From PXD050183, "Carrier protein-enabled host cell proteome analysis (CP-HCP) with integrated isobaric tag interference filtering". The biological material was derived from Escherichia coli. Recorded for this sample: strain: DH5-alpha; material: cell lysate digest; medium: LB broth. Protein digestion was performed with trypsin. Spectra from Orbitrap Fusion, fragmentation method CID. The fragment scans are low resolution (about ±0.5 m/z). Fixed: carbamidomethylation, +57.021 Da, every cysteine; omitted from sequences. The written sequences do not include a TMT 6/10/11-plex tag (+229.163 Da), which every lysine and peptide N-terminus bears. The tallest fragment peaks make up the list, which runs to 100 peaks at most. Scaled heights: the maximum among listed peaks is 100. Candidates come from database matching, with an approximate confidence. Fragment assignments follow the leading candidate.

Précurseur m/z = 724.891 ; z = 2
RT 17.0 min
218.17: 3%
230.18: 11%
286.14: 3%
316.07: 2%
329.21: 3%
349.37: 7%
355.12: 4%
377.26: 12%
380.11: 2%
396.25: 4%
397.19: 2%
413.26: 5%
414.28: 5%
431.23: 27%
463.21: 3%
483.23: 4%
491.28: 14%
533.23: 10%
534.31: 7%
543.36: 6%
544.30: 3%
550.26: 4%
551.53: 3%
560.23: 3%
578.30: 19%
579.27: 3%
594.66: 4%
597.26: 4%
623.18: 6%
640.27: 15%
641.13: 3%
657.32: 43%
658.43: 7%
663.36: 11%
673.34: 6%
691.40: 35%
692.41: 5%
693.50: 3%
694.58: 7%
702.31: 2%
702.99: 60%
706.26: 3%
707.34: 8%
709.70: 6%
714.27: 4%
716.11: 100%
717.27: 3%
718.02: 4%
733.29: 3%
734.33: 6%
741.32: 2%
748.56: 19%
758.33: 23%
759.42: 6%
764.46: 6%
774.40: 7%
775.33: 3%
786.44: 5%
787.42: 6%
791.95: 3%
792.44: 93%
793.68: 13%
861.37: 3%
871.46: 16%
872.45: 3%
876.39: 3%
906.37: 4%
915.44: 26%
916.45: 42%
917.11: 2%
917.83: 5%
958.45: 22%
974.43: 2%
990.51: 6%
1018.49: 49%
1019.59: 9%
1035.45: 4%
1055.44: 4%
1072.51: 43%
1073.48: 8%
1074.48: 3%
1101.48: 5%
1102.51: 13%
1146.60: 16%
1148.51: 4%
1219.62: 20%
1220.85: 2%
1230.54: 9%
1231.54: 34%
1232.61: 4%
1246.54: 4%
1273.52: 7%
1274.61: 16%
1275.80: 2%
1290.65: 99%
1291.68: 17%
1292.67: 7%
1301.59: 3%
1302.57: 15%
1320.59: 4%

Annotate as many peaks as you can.
431.23 y3+ +QQR; 657.32 y5+ +PE; 329.21 y5++; 758.33 y6+ +T; 871.46 y7+ +L; 958.45 y8+ +S; 1072.51 y9+ +N; 377.26 b1+ +F; 491.28 b2+ +N; 578.30 b3+ +S; 691.40 b4+ +L; 792.44 b5+ +T; 1018.49 b7+ +PE; 1146.60 b8+ +Q; 1274.61 b9+ +Q; 286.14 y2-NH3+; 413.26 y3-H2O+; 640.27 y5-NH3+; 741.32 y6-NH3+; 673.34 b4-H2O+; 774.40 b5-H2O+; 463.21 a2+; 550.26 a3+; 663.36 a4+; 764.46 a5+; 990.51 a7+; 716.11 parent-H2O++; 579.27 b3+ isotope; 641.13 y5-NH3+ isotope; 658.43 y5+ isotope; 692.41 b4+ isotope; 759.42 y6+ isotope; 1019.59 b7+ isotope; 1073.48 y9+ isotope; 1275.80 b9+ isotope

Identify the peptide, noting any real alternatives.
FNSLTPEQQR
P(correct): 0.99

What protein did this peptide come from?
Autonomous glycyl radical cofactor (grcA, P68067), residues 107 to 116.

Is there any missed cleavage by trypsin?
None present.

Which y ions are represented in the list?
y3, y5, y6, y7, y8 and y9.